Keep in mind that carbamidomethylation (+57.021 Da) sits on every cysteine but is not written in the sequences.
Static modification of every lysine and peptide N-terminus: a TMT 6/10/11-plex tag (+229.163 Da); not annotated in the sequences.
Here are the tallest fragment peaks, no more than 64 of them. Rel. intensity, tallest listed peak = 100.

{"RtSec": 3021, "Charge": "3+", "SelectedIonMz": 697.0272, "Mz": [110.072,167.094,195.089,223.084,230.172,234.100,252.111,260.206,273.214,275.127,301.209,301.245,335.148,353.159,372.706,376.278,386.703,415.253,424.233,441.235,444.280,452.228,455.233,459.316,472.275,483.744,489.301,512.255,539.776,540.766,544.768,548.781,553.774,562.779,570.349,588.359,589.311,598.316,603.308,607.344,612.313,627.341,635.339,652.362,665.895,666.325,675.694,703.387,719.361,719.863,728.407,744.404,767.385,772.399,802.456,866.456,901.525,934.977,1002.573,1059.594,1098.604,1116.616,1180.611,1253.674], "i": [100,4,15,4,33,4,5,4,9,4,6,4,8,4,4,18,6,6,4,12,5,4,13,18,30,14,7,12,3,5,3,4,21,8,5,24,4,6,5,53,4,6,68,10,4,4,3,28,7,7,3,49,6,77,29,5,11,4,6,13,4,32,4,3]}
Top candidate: AGGGYHHGGTVVDEM[Oxidation]K
Certainty: 99%
Competing matches: none
Modified residues: oxidation on M15 | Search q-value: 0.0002 | From protein: Phage shock protein C, PspC (Dhaf_1233, B8G175) | Taxon: Desulfitobacterium hafniense | Residues the ladder does not order: E14-M15
Peaks accounted for:
ion	m/z
immonium H	110.072
b6+	772.399
b5+	635.339
a5+	607.344
a6+	744.404
intact tag	230.172
y9-CH4SO+	1116.616
b4+	472.275
y5-CH4SO+	802.456
y4-CH4SO+	703.387
y3-CH4SO+	588.359
b10-H2O++	553.774
y1+	376.278
y2-CH4SO+	459.316
internal-HG	195.089
b8++	483.744
b7++	455.233
y8-CH4SO+	1059.594
b9++	512.255
y6-CH4SO+	901.525
y3+	652.362
a1+	273.214
b10++	562.779
b13++ isotope	719.863
b13++	719.361
b3+	415.253
y4+	767.385
y7-CH4SO+	1002.573
b1+	301.209
b6++	386.703
y5+	866.456
b11-H2O++	603.308
a4+	444.280
internal-HGG	252.111
internal-HGGT	353.159
b11++	612.313
internal-HG-CO	167.094
internal-HH	275.127
y9+	1180.611
y10-CH4SO+	1253.674
prec-CH4SO+++	675.694

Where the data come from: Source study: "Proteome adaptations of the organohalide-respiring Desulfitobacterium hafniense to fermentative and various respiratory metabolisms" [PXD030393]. The sample was obtained from Desulfitobacterium hafniense DCB-2. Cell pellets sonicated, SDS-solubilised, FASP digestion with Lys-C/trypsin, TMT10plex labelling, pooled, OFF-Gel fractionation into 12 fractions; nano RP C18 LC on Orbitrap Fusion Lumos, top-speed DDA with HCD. Peptides were produced with trypsin as the protease. Spectra were recorded on Orbitrap Fusion Lumos using HCD fragmentation.